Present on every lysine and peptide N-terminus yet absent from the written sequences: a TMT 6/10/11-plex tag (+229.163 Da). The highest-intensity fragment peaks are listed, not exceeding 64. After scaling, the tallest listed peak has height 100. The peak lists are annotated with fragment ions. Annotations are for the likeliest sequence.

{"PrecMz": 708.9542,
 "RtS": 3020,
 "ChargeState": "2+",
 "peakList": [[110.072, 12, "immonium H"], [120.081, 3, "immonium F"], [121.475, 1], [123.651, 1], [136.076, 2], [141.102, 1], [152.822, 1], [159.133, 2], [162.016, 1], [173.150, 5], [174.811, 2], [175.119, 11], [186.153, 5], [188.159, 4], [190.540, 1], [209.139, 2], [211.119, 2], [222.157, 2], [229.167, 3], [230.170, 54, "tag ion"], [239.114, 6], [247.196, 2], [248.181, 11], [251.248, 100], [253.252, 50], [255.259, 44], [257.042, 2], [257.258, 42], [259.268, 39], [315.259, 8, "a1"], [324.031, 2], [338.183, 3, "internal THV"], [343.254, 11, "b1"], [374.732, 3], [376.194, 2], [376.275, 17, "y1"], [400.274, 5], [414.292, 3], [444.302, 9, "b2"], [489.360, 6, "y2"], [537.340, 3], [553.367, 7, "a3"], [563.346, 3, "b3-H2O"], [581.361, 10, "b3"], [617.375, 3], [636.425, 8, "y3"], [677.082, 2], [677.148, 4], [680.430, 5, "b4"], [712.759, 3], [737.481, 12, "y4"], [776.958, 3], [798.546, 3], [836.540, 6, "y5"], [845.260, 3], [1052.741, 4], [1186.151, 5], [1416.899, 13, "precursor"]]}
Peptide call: LTHVTFLK
Confidence: near certain
Modifications: only the fixed ones; Calculated monoisotopic mass: 1415.8906 Da; Mass error: +2.3 ppm; Intensity explained: 32%; Bond coverage: 7 of 7; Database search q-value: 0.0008; Protein: Thioredoxin h (KIW84_050489, Q8GUR9); Precursor neutral mass: 1415.894 Da

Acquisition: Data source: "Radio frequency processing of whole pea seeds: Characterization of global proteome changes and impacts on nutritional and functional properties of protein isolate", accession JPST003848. This sample is of Lathyrus oleraceus subsp. oleraceus origin. enzyme=trypsin. Acquired on Q Exactive.